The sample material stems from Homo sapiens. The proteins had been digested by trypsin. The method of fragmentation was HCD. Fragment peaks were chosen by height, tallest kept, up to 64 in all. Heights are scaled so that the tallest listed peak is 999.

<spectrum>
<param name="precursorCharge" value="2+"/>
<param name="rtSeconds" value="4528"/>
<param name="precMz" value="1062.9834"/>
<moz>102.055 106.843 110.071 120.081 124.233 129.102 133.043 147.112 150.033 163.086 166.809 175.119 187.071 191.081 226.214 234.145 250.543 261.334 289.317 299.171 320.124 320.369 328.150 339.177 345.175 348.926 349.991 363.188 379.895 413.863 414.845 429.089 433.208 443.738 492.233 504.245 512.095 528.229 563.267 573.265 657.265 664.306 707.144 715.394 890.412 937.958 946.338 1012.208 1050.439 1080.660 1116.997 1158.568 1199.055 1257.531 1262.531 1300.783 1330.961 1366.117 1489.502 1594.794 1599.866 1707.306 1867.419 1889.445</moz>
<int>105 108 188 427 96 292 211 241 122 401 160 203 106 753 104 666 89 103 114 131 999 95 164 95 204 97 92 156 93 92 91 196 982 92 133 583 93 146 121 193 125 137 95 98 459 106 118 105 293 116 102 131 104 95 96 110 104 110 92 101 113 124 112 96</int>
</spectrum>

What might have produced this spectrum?
(carb)-FELAC(cam)LANLC(cam)PETAEESK (very high)

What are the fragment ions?
E immonium 102.06, F immonium 120.08, y1-H2O 129.10, C(cam) immonium 133.04, y1 147.11, a1 163.09, b1 191.08, y2 234.15, internal LAN 299.17, b2 320.12, internal PET 328.15, y3-H2O 345.18, y3 363.19, b3 433.21, y4 492.23, b4 504.25, internal PETAE 528.23, y5 563.27, y10-H2O 2+ 573.27, y8 890.41, y9 1050.44

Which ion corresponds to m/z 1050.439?
The annotation at m/z 1050.439 is y9, which stands for the last 9 residues (CPETAEESK), charge 1+.

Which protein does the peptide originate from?
DNA-directed RNA polymerase II subunit RPB4 (POLR2D, O15514), residues 95 to 112.

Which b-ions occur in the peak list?
b1, b2, b3 and b4.

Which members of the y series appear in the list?
y1, y2, y3, y4, y5, y8 and y9.